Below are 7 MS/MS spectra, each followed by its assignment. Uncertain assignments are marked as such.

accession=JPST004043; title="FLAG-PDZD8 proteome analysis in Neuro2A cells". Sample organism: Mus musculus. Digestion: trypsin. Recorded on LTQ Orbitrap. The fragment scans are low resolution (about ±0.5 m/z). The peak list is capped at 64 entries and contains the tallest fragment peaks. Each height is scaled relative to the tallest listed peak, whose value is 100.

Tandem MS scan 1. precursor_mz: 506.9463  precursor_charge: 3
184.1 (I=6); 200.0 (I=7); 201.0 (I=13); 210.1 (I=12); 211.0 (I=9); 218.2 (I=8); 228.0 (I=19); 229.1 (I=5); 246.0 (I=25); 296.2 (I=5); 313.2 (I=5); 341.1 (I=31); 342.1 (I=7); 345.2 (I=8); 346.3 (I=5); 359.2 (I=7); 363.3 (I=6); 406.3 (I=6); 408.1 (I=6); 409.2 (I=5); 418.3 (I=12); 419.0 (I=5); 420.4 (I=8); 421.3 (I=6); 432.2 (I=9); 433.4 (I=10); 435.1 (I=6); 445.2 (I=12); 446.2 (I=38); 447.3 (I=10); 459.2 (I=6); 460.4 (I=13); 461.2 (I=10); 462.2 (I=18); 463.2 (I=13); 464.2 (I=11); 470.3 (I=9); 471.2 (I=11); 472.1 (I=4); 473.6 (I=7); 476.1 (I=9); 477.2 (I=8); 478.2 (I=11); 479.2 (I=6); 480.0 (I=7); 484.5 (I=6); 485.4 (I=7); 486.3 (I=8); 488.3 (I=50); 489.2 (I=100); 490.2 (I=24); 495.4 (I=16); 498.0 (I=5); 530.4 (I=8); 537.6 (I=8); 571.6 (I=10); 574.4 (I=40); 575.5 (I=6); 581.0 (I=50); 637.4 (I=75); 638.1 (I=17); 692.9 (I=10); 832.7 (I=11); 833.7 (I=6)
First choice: (cam)-STITSREIQTAVR, moderate, 65%; other, very weak, 35%
Peaks accounted for:
637.4,y11++
581.0,y10++
574.4,y5
446.2,y4
341.1,b3-H2O
246.0,b2
460.4,b4
447.3,y4 13C
345.2,y3
530.4,y9++
218.2,a2
537.6,b9++
359.2,b3
473.6,b8++
575.5,y5 13C

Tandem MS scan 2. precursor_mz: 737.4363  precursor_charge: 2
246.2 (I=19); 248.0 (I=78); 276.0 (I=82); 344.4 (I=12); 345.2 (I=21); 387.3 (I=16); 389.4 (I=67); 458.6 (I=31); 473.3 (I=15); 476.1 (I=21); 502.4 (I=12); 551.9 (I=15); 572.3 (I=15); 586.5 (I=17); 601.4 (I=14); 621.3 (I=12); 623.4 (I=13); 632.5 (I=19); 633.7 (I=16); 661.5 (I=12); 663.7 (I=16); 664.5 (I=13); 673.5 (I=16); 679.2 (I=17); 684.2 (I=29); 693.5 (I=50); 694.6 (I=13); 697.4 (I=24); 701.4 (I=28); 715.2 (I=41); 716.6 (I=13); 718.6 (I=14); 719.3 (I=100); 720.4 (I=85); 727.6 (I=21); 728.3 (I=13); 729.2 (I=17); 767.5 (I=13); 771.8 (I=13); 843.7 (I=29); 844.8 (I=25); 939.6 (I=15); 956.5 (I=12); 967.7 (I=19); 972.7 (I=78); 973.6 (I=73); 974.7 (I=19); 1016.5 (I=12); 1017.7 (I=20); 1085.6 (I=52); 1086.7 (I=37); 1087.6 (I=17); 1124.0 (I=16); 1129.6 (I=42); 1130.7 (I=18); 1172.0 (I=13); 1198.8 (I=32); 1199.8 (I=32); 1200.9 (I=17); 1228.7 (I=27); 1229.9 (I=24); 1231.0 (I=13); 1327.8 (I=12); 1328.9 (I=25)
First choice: (cam)-AFLIEEQKIVVK, moderate, 70%; other, very weak, 30%
Peaks accounted for:
276.0,b2
248.0,a2
972.7,y8
389.4,b3
1085.6,y9
1129.6,b9
1086.7,y9 13C
1198.8,y10
458.6,y4
843.7,y7
1228.7,b10
1229.9,b10 13C
697.4,y6-NH3
345.2,y3
246.2,y2
1130.7,b9 13C
586.5,y5
673.5,y11++
728.3,p-H2O++
502.4,b4
1016.5,b8
1327.8,b11

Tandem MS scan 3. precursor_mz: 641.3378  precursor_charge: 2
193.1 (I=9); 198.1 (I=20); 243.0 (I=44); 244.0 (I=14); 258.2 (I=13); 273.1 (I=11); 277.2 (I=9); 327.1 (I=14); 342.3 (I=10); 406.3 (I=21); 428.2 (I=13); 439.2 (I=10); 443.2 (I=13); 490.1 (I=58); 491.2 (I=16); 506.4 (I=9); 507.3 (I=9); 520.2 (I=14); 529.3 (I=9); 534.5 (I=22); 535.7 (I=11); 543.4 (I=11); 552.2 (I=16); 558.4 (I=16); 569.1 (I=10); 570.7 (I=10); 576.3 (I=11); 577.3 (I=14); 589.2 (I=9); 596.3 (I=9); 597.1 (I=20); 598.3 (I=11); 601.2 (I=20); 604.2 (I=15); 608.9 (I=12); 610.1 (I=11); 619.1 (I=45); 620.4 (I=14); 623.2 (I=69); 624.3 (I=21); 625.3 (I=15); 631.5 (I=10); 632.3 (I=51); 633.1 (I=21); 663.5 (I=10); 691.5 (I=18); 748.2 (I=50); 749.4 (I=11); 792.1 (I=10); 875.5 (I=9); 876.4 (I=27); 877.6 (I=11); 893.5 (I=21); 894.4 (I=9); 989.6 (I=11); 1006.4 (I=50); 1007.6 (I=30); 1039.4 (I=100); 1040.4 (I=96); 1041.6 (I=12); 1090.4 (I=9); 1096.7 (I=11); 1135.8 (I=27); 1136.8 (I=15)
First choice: (cam)-GKYKEETIEK, moderate, 75%; other, very weak, 25%
Peaks accounted for:
1039.4,y8
490.1,y4
632.3,p-H2O++
1006.4,b8
748.2,y6
619.1,y5
243.0,b2
876.4,y7
893.5,b7
406.3,b3
491.2,y4 13C
520.2,y8++
258.2,y2-H2O
749.4,y6 13C
877.6,y7 13C
506.4,a4
894.4,b7 13C

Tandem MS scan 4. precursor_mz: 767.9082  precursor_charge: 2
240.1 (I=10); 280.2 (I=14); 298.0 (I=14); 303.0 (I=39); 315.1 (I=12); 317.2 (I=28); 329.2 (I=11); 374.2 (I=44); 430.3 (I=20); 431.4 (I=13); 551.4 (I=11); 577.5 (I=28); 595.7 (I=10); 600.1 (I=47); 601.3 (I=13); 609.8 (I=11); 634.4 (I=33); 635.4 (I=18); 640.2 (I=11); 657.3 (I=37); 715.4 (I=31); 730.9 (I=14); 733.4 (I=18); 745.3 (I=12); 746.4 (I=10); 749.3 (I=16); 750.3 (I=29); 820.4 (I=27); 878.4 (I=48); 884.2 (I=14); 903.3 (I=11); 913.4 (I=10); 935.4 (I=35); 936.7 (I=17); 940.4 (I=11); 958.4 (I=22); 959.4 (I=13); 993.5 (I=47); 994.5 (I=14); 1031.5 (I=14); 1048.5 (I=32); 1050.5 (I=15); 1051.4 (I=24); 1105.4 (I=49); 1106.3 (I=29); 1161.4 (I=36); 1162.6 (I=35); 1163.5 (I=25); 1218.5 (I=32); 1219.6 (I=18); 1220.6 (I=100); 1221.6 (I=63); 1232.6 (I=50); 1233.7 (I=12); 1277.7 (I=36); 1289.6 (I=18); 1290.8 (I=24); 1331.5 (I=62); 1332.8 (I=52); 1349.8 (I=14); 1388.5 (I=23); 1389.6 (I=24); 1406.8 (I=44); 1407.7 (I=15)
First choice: not identified

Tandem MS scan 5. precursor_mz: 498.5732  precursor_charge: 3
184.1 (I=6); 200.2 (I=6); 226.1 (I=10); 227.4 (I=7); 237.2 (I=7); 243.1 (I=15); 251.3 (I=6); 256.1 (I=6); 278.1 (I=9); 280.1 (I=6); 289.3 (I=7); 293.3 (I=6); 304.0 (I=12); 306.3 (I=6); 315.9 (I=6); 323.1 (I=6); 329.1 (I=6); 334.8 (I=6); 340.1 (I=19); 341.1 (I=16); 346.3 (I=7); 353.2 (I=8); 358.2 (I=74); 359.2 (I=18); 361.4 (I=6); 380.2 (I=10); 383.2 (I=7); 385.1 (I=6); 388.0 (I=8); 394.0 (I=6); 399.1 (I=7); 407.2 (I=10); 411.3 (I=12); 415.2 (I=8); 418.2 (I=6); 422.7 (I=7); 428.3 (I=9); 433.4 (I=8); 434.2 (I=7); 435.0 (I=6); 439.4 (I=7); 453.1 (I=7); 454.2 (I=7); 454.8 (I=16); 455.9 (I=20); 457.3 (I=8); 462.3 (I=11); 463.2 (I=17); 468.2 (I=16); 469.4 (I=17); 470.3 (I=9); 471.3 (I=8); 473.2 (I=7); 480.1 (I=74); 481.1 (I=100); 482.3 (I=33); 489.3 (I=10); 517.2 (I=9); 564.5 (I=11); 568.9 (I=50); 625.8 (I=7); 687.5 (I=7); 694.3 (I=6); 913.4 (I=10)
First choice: NKDPKFAEMEER, strong, 85%; other, very weak, 15%
Residues whose order the peaks leave open: N1-K2, P4-M9, E11-R12
Peaks accounted for:
358.2,b3
568.9,y9++
340.1,b3-H2O
359.2,b3 13C
243.1,b2
304.0,y2
226.1,b2-NH3
433.4,y3
415.2,y3-H2O

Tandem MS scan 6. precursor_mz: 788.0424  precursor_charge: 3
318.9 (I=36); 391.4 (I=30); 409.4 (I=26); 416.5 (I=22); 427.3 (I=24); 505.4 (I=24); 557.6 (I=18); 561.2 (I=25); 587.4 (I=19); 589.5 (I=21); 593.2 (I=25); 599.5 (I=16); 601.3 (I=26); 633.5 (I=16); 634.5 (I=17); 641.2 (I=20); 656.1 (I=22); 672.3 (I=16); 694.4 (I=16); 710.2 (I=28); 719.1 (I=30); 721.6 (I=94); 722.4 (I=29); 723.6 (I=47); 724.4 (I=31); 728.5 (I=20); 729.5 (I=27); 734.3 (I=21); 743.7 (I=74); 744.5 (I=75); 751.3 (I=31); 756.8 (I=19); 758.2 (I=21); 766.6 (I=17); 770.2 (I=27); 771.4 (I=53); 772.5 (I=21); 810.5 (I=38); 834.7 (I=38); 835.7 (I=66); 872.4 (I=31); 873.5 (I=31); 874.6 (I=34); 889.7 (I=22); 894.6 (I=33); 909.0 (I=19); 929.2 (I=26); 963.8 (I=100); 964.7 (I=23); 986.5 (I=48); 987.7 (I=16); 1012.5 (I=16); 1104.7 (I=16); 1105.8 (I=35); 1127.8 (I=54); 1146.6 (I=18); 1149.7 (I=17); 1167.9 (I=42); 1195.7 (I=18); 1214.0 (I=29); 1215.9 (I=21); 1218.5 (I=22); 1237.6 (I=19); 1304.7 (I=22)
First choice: (cam)-TTRTPEEGGYSYEISEKTTR, weak, 55%; other, weak, 45%
Peaks accounted for:
963.8,y8
721.6,y6
743.7,b6
986.5,b9
834.7,y7
810.5,y14++
872.4,b7
722.4,y6 13C
1214.0,y10
505.4,y4
964.7,y8 13C
416.5,b3
1149.7,b10
634.5,y5
987.7,b9 13C

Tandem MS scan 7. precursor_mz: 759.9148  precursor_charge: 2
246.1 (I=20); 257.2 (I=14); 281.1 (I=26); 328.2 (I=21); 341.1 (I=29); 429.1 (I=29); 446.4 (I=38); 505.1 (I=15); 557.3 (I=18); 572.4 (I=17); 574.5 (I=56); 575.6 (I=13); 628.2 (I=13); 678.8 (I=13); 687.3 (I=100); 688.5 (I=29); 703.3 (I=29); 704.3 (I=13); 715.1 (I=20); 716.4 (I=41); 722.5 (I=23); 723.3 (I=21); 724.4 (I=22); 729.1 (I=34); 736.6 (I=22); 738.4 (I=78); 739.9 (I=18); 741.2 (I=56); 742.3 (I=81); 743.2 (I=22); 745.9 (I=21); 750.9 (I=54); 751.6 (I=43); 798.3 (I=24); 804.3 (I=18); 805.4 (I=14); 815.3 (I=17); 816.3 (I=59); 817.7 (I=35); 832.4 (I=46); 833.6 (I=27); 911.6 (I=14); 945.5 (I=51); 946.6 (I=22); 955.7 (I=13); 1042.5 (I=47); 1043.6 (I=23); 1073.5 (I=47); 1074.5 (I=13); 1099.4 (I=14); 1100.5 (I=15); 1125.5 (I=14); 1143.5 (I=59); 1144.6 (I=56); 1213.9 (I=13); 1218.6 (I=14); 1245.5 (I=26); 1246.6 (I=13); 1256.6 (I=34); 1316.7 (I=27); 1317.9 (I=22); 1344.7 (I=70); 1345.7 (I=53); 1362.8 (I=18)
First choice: (cam)-STITSREIQTAVR, weak, 55%; other, weak, 45%
Peaks accounted for:
687.3,y6
1344.7,b12
816.3,y7
574.5,y5
750.9,p-H2O++
1345.7,b12 13C
945.5,b8
1073.5,b9
832.4,b7
446.4,y4
703.3,b6
688.5,y6 13C
341.1,b3-H2O
1316.7,a12
1245.5,b11
946.6,b8 13C
328.2,y3-NH3
246.1,b2
557.3,y5-NH3
804.3,a7
815.3,b7-NH3
257.2,y2-NH3
704.3,b6 13C
1074.5,b9 13C
575.6,y5 13C
1246.6,b11 13C